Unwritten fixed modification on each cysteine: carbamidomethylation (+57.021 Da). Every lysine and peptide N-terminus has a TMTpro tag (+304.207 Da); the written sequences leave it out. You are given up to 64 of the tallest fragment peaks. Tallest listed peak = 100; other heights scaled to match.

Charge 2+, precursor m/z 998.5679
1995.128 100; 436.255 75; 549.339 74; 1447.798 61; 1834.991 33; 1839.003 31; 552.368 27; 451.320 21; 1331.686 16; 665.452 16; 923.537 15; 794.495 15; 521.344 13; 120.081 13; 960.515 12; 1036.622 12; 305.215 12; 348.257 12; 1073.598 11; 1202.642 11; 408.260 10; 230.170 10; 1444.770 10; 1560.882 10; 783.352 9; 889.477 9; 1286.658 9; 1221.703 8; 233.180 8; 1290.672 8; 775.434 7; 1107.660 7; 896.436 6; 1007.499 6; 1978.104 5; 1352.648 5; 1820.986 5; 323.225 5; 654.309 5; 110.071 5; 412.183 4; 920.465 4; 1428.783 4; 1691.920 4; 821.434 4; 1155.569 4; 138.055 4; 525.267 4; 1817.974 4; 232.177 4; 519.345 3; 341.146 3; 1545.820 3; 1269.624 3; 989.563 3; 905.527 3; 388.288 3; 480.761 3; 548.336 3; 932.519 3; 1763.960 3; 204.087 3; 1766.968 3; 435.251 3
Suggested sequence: MIPENALEEITK (very high)
Molecular formula: C76[13C]14H152N16[15N]4O27S
Bonds covered: 10 of 11
Observed mass: 1995.121 Da
Cleavage: one end was not made by the enzyme
Order taken from the database: P3-E4
Ion assignments: y1 451.320, y2 552.368, y3 665.452, y4 794.495, y5 923.537, y6 1036.622, y7 1107.660, y8 1221.703, y10 1447.798, y11 1560.882, b1 436.255, b2 549.339, b4 775.434, b5 889.477, b6 960.515, b7 1073.598, b8 1202.642, b9 1331.686, b10 1444.770, b11 1545.820, y5-H2O 905.527, a1 408.260, a2 521.344, a6 932.519, precursor-H2O²⁺ 989.563, internal PEN 341.146, internal PENA 412.183, internal PENAL 525.267, internal PENALE 654.309, whole tag 305.215

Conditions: Sampled organism(s): Rattus norvegicus. Sample details: material: hippocampus; time: aged (70 weeks old at start); tmt mix: ethanol gavage and water gavage rats; fraction: 1. The digesting enzyme was trypsin. Which instrument? Q Exactive HF.